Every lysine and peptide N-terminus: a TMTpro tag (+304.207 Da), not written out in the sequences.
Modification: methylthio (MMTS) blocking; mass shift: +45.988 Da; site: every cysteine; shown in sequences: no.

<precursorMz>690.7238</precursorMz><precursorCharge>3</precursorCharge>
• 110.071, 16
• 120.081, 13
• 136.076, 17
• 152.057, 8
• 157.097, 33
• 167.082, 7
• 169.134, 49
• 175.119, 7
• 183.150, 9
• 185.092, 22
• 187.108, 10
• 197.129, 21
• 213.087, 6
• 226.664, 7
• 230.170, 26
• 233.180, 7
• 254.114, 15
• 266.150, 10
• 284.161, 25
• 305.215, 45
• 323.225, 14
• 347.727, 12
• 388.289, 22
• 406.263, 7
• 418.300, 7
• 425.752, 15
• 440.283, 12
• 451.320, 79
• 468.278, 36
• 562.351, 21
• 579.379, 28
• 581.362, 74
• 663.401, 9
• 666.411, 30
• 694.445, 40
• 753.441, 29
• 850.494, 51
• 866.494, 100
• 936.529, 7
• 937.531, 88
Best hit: YLLGDAPVSPSSQK
Match probability: 99%
Could also be: none in contention
PTMs: only the fixed ones
Formula: C81[13C]14H154N18[15N]4O28
Calculated mass: 2069.1654 Da
Share of listed intensity explained: 81%
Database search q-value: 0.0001
Source protein: Telomeric repeat-binding factor 2-interacting protein 1 (TERF2IP, Q9NYB0)
Location: 195-208
Species: Homo sapiens
Annotation:
136.076 → immonium Y
157.097 → int SP-CO
167.082 → int SP-H2O
169.134 → int PV-CO
185.092 → int SP
187.108 → int VS
197.129 → int PV
266.150 → int PVS-H2O
284.161 → int PVS
305.215 → tag ion
425.752 → y5²⁺
440.283 → a1
451.320 → y1
468.278 → b1
562.351 → y2-NH3
579.379 → y2
581.362 → b2
666.411 → y3
694.445 → b3
753.441 → y4
850.494 → y5
866.494 → b5
937.531 → b6

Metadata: The sample derives from Homo sapiens. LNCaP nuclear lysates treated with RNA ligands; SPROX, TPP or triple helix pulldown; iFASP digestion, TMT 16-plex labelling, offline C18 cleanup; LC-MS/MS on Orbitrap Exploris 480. Conditions of this sample: strain: LNCaP; material: nuclear lysate. Protein digestion was performed with trypsin. Run on Orbitrap Exploris 480, fragmented with HCD.